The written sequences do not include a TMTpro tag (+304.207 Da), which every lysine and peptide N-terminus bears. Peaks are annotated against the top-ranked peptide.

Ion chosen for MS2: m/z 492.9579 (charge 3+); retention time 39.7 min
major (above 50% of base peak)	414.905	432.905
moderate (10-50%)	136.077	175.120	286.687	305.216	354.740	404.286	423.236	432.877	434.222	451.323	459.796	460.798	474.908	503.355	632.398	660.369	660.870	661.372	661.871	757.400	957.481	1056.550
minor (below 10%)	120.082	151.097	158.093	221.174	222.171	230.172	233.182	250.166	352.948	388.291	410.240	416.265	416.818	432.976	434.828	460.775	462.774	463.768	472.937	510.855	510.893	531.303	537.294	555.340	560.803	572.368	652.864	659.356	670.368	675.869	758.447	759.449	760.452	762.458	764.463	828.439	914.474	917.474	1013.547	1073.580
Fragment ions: [(175.120, "y1 +R"), (416.265, "y3 +LQ"), (572.368, "y4 +R"), (286.687, "y4^2+"), (423.236, "y7^2+ +ASD"), (1073.580, "y9 +VE"), (537.294, "y9^2+"), (404.286, "b1 +V"), (503.355, "b2 +V"), (632.398, "b3 +E"), (531.303, "b7^2+"), (158.093, "y1-17"), (555.340, "y4-17"), (670.368, "y5-17"), (757.400, "y6-17"), (828.439, "y7-17"), (957.481, "y8-17"), (1056.550, "y9-17"), (305.216, "cleaved tag")]
Candidate peptides:
1. VVEASDRLQR, 99%
Modified residues: only the fixed ones
Formula: C56[13C]7H110N18[15N]2O20
Theoretical neutral mass: 1475.8381 Da
Share of listed intensity explained: 28%
Cleavages seen: 6 of 9
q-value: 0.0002
From protein: E3 ubiquitin-protein ligase BRE1B (Rnf40, Q3U319)
Residues: 195-204
Species: Mus musculus
Neutral mass: 1475.852 Da

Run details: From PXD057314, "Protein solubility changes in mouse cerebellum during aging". Sampled organism(s): Mus musculus. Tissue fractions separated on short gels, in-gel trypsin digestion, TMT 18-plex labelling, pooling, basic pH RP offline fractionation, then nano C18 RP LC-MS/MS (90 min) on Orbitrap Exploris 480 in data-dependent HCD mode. Digestion of the proteins employed trypsin. Note that the data were acquired on Orbitrap Exploris 480 with HCD fragmentation.